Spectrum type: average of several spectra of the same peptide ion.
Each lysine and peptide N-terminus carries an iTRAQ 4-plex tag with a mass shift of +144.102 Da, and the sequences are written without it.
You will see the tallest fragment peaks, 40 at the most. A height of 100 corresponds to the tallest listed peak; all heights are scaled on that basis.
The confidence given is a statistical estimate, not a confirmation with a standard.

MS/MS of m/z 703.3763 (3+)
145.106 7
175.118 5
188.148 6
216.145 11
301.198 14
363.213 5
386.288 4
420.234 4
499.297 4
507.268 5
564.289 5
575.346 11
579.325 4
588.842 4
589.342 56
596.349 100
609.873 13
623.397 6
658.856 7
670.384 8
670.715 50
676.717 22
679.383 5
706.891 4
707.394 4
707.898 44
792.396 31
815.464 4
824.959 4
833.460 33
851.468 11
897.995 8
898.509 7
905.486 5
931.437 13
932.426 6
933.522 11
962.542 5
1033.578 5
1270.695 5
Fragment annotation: 145.106: intact tag; 175.118: y1; 188.148: a1; 216.145: b1; 363.213: b2; 386.288: internal IK; 420.234: b3; 499.297: y5; 507.268: b4; 564.289: b5; 579.325: y6-NH3; 589.342: b9^2; 596.349: y6; 609.873: y11-H3PO4^2; 658.856: y11^2; 670.715: p-H3PO4^3; 679.383: y7-H3PO4; 707.898: b12-H3PO4^2; 792.396: b7; 833.460: y9-H3PO4; 897.995: y17-H3PO4^2; 898.509: y17-H3PO4^2+i; 905.486: b8; 931.437: y9; 932.426: y9+i
Candidates, best first:
1. AFGSGIDIKPGT[+79.9663]PPIGGR (near certain)
PTMs: phosphorylation on T12
Theoretical neutral mass: 2107.1071 Da
Cleavages seen: 11 of 17
From protein: Protein PRRC2C (Prrc2c, Q3TLH4)
Species: Mus musculus

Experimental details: Origin (species): Mus musculus. Fragmentation: HCD.